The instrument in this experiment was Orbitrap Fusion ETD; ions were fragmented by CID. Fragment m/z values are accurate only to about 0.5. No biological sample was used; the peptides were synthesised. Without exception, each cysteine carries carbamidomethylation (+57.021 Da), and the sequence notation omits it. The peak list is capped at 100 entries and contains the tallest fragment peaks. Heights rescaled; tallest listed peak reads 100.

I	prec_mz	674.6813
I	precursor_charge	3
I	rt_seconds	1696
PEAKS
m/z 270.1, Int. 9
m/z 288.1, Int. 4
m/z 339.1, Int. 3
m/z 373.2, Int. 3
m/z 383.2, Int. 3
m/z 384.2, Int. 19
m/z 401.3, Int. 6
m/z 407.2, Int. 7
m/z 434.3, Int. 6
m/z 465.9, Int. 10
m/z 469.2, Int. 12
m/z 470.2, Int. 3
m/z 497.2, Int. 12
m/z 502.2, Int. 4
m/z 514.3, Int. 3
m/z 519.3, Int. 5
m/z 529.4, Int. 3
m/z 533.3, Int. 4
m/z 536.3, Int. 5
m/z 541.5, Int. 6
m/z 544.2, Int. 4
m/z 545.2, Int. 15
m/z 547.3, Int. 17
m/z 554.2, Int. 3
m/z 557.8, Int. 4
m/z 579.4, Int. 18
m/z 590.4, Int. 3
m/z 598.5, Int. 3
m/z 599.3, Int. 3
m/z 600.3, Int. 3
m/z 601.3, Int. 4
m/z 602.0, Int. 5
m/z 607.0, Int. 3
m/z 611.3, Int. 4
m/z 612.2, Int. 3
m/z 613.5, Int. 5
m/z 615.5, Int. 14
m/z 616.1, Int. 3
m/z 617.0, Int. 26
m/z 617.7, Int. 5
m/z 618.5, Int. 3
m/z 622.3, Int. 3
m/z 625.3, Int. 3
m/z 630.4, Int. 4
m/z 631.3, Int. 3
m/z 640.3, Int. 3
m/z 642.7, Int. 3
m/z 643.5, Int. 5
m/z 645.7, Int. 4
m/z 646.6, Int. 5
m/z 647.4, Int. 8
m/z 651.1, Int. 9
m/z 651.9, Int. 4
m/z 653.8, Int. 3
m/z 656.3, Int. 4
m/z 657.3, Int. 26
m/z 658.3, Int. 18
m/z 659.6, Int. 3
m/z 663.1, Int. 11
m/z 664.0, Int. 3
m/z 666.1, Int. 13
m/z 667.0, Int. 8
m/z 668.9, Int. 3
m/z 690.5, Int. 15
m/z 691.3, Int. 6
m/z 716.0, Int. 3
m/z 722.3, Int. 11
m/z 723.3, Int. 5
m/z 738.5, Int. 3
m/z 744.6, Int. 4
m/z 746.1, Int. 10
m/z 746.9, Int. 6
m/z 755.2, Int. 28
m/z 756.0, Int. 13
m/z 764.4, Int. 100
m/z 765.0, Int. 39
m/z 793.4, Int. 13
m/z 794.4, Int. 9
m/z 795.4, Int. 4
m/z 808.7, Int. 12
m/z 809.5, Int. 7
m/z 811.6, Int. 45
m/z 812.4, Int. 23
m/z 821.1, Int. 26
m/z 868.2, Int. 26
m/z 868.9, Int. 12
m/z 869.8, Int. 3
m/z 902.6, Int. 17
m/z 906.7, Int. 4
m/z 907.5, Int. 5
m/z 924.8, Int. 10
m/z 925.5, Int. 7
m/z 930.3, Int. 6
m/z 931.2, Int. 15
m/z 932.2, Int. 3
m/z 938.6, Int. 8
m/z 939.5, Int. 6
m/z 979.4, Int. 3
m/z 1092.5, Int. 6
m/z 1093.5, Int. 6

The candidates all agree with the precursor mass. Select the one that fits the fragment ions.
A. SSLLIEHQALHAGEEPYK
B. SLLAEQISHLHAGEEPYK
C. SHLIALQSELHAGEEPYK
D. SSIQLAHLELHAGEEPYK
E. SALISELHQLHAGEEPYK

Pick A, SSLLIEHQALHAGEEPYK.

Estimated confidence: 99%
Matched peaks:
- b3-H2O, 270.1
- b3, 288.1
- b4, 401.3
- y3, 407.2
- y8^2, 465.9
- b5, 514.3
- y4, 536.3
- b10^2, 547.3
- y15^3, 579.4
- b11^2, 615.5
- y16^3, 617.0
- b6, 643.5
- y5-H2O, 647.4
- b12^2, 651.1
- y12^2, 690.5
- y6, 722.3
- y6 iso1, 723.3
- y13-H2O^2, 746.1
- y13^2, 755.2
- y7, 793.4
- b15^2, 808.7
- y14^2, 811.6
- y15^2, 868.2
- y16^2, 924.8
- b17^2, 938.6
- b9, 979.4
- b10, 1092.5